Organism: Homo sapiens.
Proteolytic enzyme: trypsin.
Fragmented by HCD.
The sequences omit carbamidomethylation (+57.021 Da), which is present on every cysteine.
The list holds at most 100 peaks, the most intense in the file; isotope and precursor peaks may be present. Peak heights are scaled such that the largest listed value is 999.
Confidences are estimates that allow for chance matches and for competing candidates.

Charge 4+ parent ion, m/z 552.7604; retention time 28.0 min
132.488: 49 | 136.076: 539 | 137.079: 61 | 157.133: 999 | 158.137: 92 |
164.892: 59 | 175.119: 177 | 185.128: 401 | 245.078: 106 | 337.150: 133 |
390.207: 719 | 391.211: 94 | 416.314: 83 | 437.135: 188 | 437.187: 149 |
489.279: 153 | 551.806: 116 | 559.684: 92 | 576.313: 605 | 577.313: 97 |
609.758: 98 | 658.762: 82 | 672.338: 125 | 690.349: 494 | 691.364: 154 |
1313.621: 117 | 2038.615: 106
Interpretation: AIEPQKEEADENYNSVNTR via the M+1 peak
Confidence: 90%
PTMs: none; Explained intensity: 77%; Organism: Homo sapiens; Residues whose order the peaks leave open: A1-I2, E3-Y13, N17-T18
Fragment annotation: y1 (175.119), y3 (390.207), y4 (489.279), y5 (576.313), y6 (690.349), b2 (185.128), y6-H2O (672.338), a2 (157.133), int DE (245.078), immonium Y (136.076), immonium Y iso1 (137.079), a2 iso1 (158.137), y3 iso1 (391.211), y5 iso1 (577.313)